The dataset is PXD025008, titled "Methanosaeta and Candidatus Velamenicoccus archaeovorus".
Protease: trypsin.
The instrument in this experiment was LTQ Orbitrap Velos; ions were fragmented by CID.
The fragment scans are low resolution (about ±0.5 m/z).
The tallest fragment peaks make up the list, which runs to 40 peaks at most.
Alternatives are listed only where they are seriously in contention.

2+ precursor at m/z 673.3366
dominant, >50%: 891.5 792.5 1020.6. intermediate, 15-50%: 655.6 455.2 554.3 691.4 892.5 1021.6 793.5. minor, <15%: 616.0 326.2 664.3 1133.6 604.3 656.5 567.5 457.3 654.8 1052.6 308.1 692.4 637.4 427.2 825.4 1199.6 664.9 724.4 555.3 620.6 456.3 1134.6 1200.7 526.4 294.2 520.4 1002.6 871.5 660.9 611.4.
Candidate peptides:
1. DPLEVTSFYFK, almost certain
Modified residues: none | Chemical formula: C65H92N12O19 | Monoisotopic mass: 1344.6602 Da | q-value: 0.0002 | Measured neutral mass: 1344.659 Da | Stretches of unproven order: none
Peak identities:
y2	294.2
b3-H2O	308.1
b3	326.2
a4	427.2
b4	455.2
b4 isotope	456.3
y3	457.3
a5	526.4
b5	554.3
b5 isotope	555.3
y9 2+	567.5
y4	604.3
y10 2+	616.0
b6-H2O	637.4
prec-H2O 2+	664.3
y5	691.4
y5 isotope	692.4
b7-H2O	724.4
y6	792.5
y6 isotope	793.5
b8-H2O	871.5
y7	891.5
y7 isotope	892.5
y8-H2O	1002.6
y8	1020.6
y8 isotope	1021.6
b9	1052.6
y9	1133.6
y9 isotope	1134.6
b10	1199.6
b10 isotope	1200.7